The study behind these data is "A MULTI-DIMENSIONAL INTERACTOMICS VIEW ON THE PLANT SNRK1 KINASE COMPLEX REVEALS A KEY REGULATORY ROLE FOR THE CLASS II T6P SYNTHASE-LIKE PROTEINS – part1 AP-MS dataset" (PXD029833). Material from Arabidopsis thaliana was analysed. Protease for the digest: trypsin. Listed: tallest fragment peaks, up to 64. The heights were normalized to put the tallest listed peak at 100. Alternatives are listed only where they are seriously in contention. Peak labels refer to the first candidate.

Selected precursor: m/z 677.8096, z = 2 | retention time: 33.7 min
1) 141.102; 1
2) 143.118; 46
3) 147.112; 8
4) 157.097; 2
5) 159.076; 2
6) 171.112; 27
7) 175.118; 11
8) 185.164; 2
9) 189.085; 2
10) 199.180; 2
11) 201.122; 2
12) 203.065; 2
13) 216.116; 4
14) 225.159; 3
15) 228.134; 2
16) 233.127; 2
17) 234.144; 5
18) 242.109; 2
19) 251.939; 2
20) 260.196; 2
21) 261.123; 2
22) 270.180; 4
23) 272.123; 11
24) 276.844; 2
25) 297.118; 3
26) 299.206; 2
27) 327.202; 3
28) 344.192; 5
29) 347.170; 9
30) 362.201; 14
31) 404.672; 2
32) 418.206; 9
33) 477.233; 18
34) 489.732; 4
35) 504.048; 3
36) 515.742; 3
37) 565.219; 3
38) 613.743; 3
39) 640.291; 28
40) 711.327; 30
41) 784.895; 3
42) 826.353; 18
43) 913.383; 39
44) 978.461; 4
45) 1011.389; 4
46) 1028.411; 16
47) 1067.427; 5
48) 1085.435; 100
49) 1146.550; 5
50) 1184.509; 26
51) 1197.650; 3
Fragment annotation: 147.11 (y1+ +K) | 234.14 (y2+ +S) | 362.20 (y3+ +Q) | 477.23 (y4+ +D) | 640.29 (y5+ +Y) | 711.33 (y6+ +A) | 826.35 (y7+ +N[+0.9840]) | 913.38 (y8+ +S) | 1028.41 (y9+ +D) | 1085.44 (y10+ +G) | 1184.51 (y11+ +V) | 171.11 (b2+ +GI) | 270.18 (b3+ +V) | 327.20 (b4+ +G) | 344.19 (y3-H2O+) | 404.67 (y7-H2O++) | 1011.39 (y9-NH3+) | 1067.43 (y10-H2O+) | 143.12 (a2+) | 299.21 (a4+) | 157.10 (VG internal) | 203.07 (DS internal) | 272.12 (VGD internal)
ID: GIVGDSN[+0.9840]AYDQSK
Certainty: firm
Formula: C56H87N15O24
Error: -0.1 ppm
Explained intensity: 82%
Backbone bonds with an ion: 11 of 12
Order not fixed by the main ion series: G1-I2